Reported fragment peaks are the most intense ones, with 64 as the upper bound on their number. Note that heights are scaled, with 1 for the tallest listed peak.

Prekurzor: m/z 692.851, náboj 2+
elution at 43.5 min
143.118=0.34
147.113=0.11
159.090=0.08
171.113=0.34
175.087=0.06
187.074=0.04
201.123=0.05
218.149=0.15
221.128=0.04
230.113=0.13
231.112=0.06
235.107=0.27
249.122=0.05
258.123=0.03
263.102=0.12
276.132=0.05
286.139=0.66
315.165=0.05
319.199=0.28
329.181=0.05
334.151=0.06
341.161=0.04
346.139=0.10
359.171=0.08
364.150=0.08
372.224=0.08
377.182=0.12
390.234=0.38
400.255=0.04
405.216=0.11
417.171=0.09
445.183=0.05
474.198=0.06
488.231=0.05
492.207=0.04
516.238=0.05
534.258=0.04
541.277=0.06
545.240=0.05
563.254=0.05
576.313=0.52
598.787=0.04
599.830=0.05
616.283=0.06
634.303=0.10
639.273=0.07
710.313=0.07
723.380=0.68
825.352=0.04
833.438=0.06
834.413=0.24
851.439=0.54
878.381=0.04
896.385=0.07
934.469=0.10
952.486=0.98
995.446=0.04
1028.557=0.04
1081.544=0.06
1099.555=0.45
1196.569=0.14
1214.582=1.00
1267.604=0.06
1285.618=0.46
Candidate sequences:
1) VADFTQFWATAK 99%
PTMs: none
Intensity explained: 87%
Precursor neutral mass: 1383.687 Da
Labelled peaks: {"y10": 1214.582, "y8": 952.486, "y6": 723.380, "b3": 286.139, "y7": 851.439, "y5": 576.313, "y11": 1285.618, "y9": 1099.555, "y4": 390.234, "b2": 171.113, "a2": 143.118, "y3": 319.199, "int. DF-CO": 235.107, "y7-NH3": 834.413, "y2": 218.149, "y10-H2O": 1196.569, "int. TQ": 230.113, "int. FTQ": 377.182, "int. DF": 263.102, "y1": 147.113, "y8-H2O": 934.469, "y11-H2O^2+": 634.303, "int. DFT-H2O": 346.139, "int. DFT": 364.150, "int. WAT": 359.171, "imm W": 159.090, "y4-H2O": 372.224, "y9-H2O": 1081.544, "y11-H2O": 1267.604, "int. FT-H2O": 231.112, "y9-H2O^2+": 541.277, "y2-NH3": 201.123, "int. QF": 276.132, "int. FT": 249.122, "int. DFTQ": 492.207, "int. FT-CO": 221.128, "y10-H2O^2+": 598.787, "int. WAT-H2O": 341.161, "b5": 534.258, "int. WA": 258.123}

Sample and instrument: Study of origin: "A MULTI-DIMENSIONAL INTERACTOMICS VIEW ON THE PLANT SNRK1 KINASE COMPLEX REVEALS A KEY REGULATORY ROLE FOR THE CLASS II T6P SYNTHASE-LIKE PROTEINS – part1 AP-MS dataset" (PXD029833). The origin of the sample is Arabidopsis thaliana. Proteolysis: trypsin.